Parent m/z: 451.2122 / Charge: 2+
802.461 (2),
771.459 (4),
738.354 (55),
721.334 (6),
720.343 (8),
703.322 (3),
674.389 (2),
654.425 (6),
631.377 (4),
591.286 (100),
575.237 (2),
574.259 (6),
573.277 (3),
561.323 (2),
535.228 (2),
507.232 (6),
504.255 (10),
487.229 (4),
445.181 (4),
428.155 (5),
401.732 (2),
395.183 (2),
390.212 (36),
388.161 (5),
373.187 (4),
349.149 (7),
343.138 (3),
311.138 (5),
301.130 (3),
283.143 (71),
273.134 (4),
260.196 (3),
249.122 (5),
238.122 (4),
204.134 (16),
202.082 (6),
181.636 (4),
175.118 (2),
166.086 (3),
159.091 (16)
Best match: YFSNWGK - confident
Molecular formula: C44H56N10O11; Error: -3.5 ppm; Bonds covered: 5 of 6; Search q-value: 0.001; From protein: Cerevisin (PRB1, P09232); Location: 484-490; Peptide ends: one end was not made by the enzyme
Fragment annotation:
802.461 (2) "?",
771.459 (4) "?",
738.354 (55) "y6",
721.334 (6) "y6-NH3",
720.343 (8) "y6-H2O",
703.322 (3) "?",
674.389 (2) "?",
654.425 (6) "?",
631.377 (4) "?",
591.286 (100) "y5",
575.237 (2) "?",
574.259 (6) "y5-NH3",
573.277 (3) "y5-H2O",
561.323 (2) "?",
535.228 (2) "int. FSNW",
507.232 (6) "?",
504.255 (10) "y4",
487.229 (4) "y4-NH3",
445.181 (4) "int. SNWG",
428.155 (5) "?",
401.732 (2) "?",
395.183 (2) "?",
390.212 (36) "y3",
388.161 (5) "int. SNW",
373.187 (4) "y3-NH3",
349.149 (7) "int. FSN",
343.138 (3) "?",
311.138 (5) "b2",
301.130 (3) "int. NW",
283.143 (71) "a2",
273.134 (4) "int. NW-CO",
260.196 (3) "?",
249.122 (5) "?",
238.122 (4) "?",
204.134 (16) "y2",
202.082 (6) "int. SN",
181.636 (4) "?",
175.118 (2) "?",
166.086 (3) "?",
159.091 (16) "immonium W"

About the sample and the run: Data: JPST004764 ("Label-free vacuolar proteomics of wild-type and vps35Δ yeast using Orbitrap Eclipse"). In terms of species, the sample is from Saccharomyces cerevisiae. Proteins were proteolysed with trypsin. MS instrument: Orbitrap Eclipse | fragmentation: HCD.